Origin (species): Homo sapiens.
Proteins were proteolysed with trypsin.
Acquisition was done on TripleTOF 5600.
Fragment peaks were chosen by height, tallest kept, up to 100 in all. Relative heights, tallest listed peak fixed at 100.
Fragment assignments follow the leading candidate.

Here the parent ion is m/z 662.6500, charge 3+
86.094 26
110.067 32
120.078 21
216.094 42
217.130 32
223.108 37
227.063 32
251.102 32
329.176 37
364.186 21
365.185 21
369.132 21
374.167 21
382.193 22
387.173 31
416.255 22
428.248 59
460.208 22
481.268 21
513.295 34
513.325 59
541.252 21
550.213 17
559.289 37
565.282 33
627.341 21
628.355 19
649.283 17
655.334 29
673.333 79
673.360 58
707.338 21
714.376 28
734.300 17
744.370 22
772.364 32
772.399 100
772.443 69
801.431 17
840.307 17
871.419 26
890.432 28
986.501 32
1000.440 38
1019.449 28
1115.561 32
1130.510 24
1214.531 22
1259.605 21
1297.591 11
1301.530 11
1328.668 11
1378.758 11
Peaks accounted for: {"y3 +IQR": 416.255, "y5 +C[+57.0215]P": 673.333, "y6 +V": 772.399, "y8 +DV": 986.501, "y9 +E": 1115.561, "b2 +SY": 251.102, "b3 +L": 364.186, "b8": 1000.440, "b10 +DV": 1214.531, "a2": 223.108, "imm L/I": 86.094, "imm F": 120.078}
Peptide candidates:
1. SYLSSWFEDVVC[+57.0215]PIQR: very likely, 90%
Theoretical neutral mass: 1984.9353 Da
Mass error: -3.6 ppm
Cleavages seen: 7 of 15
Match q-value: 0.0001
Species: Homo sapiens
Neutral mass: 1984.928 Da